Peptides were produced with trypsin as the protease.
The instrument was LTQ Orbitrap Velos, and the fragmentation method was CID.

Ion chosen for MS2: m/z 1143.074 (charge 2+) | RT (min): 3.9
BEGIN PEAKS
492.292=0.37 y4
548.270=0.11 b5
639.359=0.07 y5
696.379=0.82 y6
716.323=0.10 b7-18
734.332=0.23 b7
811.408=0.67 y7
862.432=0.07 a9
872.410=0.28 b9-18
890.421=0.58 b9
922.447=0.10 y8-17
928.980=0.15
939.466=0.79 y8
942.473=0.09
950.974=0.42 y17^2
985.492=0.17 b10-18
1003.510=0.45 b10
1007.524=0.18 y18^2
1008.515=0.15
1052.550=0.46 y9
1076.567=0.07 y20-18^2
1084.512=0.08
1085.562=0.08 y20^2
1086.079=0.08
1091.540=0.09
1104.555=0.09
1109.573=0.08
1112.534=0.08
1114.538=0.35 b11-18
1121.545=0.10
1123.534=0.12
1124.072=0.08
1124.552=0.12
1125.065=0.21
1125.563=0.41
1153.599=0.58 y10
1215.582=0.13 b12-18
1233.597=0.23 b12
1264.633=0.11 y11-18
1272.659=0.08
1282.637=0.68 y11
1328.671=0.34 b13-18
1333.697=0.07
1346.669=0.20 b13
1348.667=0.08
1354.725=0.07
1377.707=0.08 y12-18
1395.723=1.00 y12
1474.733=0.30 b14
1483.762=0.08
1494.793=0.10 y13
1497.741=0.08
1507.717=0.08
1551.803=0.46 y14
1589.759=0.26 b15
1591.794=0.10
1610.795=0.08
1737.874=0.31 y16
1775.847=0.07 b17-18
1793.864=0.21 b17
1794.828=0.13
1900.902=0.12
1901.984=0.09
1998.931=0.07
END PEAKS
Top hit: N(deam)GVIYGEGVLETLQDGFGFLR - 99%
PTMs: deamidation on N1
Elemental formula: C104H157N25O33
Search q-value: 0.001
Measured neutral mass: 2284.133 Da
Order not shown by the fragments: G2-V3, G6-E7, G18-R21